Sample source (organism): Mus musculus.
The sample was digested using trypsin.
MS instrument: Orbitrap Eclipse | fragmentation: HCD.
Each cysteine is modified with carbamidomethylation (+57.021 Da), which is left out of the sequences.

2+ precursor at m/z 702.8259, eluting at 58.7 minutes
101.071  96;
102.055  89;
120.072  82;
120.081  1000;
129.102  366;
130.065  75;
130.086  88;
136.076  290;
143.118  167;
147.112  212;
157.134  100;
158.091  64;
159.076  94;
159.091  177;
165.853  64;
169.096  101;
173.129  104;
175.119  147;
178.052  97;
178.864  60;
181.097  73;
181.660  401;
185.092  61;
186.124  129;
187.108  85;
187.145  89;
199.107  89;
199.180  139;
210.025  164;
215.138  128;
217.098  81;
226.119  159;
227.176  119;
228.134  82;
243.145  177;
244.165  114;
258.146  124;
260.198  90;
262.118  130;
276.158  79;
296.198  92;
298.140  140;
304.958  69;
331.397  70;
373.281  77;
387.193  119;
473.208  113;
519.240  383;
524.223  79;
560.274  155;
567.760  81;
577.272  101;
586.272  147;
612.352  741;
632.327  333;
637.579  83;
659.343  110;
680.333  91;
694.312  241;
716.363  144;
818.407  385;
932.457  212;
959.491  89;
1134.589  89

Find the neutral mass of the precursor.
1403.637 Da; that is (m/z − 1.00728) times 2.

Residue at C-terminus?
Residue: lysine (K).

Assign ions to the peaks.
147.112 (y1 +K), 276.158 (y2 +E), 519.240 (y4 +NE), 632.327 (y5 +L), 818.407 (y6 +W), 932.457 (y7 +N), 473.208 (b4), 129.102 (y1-H2O), 130.086 (y1-NH3), 258.146 (y2-H2O), 387.193 (y3-H2O), 298.140 (a3), 694.312 (parent-NH3 2+), 101.071 (imm Q), 102.055 (imm E), 120.081 (imm F), 159.091 (imm W)

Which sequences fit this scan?
(-17.03)-QDVFNWLNEEK
Certainty: 0.99

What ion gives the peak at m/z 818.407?
The peak at m/z 818.407 is the ion y6, which here means the last 6 residues (WLNEEK), charge 1+.

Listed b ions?
b4.

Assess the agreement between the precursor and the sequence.
The error is +1.1 ppm, given a calculated m/z of 702.8251.

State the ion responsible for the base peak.
m/z 120.081: imm F, the immonium ion of phenylalanine.